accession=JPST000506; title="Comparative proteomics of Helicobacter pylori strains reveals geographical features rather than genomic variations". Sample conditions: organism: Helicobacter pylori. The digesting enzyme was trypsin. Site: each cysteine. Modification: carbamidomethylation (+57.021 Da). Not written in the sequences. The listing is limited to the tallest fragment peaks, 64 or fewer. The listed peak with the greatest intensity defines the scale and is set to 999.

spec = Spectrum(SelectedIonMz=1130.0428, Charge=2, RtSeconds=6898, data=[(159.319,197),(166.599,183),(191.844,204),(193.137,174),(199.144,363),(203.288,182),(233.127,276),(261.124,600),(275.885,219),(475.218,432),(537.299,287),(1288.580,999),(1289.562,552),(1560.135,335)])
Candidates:
- VVAPYVDNLGSEEEGYYNLK	possible, 60%
Precursor neutral mass: 2258.071 Da
Fragment ions: 199.144 [b_2], 475.218 [int. PYVD], 537.299 [y_4], 1288.580 [y_11]